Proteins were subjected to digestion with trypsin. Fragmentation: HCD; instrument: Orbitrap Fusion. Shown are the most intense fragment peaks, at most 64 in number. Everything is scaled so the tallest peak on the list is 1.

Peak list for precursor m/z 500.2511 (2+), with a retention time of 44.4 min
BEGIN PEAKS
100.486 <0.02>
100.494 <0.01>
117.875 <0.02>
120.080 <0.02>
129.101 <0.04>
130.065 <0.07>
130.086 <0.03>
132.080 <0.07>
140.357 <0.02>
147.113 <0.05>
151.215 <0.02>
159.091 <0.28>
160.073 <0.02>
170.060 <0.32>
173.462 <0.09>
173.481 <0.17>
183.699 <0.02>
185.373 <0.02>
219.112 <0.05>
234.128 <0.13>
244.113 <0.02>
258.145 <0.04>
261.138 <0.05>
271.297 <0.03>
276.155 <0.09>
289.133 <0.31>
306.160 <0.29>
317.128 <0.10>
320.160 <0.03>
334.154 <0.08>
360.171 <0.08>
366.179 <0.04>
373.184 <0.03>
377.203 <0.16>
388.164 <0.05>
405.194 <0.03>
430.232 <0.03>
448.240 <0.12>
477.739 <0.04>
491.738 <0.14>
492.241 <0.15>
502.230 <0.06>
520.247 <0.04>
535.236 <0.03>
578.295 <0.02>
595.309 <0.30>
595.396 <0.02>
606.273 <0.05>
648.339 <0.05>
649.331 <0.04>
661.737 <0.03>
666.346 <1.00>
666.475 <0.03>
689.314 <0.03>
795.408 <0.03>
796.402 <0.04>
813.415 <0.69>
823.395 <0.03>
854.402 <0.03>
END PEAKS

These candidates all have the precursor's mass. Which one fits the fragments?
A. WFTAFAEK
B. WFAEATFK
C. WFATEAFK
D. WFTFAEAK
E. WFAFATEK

E fits best.

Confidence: very strong, 99%
What each peak is:
120.080: imm(F)
129.101: y1-H2O
130.086: y1-NH3
147.113: y1
159.091: imm(W)
219.112: internal FA
258.145: y2-H2O
276.155: y2
306.160: a2
320.160: internal FAT
334.154: b2
366.179: internal FAF
377.203: y3
405.194: b3
430.232: y4-H2O
448.240: y4
491.738: prec-NH3 2+
492.241: prec-NH3 2+ iso1
595.309: y5
648.339: y6-H2O
666.346: y6
795.408: y7-H2O
813.415: y7